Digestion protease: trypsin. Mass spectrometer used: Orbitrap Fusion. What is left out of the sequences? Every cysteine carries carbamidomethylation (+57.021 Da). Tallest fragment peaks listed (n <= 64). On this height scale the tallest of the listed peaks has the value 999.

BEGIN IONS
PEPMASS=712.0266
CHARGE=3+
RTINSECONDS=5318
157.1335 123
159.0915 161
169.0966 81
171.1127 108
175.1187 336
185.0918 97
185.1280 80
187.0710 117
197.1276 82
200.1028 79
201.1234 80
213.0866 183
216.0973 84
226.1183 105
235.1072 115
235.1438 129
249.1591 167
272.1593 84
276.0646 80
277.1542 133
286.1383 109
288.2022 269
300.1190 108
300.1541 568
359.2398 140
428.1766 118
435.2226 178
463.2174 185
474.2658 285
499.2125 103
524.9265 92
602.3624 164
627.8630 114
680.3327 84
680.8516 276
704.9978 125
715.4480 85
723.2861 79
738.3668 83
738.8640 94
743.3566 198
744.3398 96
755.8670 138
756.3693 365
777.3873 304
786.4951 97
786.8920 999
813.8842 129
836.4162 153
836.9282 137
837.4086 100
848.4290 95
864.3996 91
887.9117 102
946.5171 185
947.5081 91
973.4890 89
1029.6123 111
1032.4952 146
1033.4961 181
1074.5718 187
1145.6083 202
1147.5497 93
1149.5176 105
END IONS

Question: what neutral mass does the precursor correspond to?
2133.058 Da, which is the difference m/z − 1.00728 multiplied by 3.

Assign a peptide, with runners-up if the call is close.
ADLYVPDSQAQCALKGELR
Est. probability: 0.99

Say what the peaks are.
157.1335 (internal-AL-28) | 175.1187 (y1) | 185.0918 (internal-PD-28) | 185.1280 (internal-AL) | 187.0710 (b2) | 197.1276 (internal-VP) | 200.1028 (internal-QA) | 213.0866 (internal-PD) | 216.0973 (internal-SQ) | 249.1591 (internal-LY-28) | 272.1593 (a3) | 277.1542 (internal-LY) | 288.2022 (y2) | 300.1190 (internal-PDS) | 300.1541 (b3) | 428.1766 (internal-PDSQ) | 435.2226 (a4) | 463.2174 (b4) | 474.2658 (y4) | 499.2125 (internal-PDSQA) | 602.3624 (y5) | 680.8516 (y12^2+) | 715.4480 (y6) | 738.3668 (y13^2+) | 738.8640 (y13^2+ isotope) | 786.8920 (y14^2+) | 946.5171 (y8) | 1074.5718 (y9) | 1145.6083 (y10)

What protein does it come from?
Ornithine cyclodeaminase/mu-crystallin family protein (eutC, Q5LUB3, Ruegeria pomeroyi), residues 258 to 276.

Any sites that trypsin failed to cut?
After K15; 1 in total.

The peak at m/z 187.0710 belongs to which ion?
m/z 187.0710 corresponds to b2, i.e. the first 2 residues (AD), charge 1+.